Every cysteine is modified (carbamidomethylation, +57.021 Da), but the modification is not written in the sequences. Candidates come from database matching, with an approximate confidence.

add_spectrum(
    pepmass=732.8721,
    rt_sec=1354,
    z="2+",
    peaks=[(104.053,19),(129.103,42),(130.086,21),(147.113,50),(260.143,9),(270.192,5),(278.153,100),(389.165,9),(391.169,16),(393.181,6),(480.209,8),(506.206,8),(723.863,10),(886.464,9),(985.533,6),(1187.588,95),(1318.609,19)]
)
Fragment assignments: 147.113 [y1], 278.153 [y2], 393.181 [y3], 480.209 [y4], 270.192 [b2], 886.464 [b8], 985.533 [b9], 1187.588 [b11], 129.103 [y1-18], 130.086 [y1-17], 260.143 [y2-18], 723.863 [prec-18(2+)], 104.053 [imm(M)]
Sequence: LREELSGTVSDMK
Estimated confidence: very strong
Formula: C60H105N17O23S; Explained intensity: 88%; Backbone bonds with an ion: 6 of 12; Taxon: Caulobacter vibrioides; Observed mass: 1463.730 Da; Order not shown by the fragments: L1-R2, E3-T8

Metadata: The sample originates from Caulobacter vibrioides. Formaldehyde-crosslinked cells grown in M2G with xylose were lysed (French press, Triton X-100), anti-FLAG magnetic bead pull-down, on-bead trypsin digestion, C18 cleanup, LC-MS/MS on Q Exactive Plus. Peptides were generated by digestion with trypsin. The fragmentation method was HCD, and the measurements were made on Q Exactive Plus.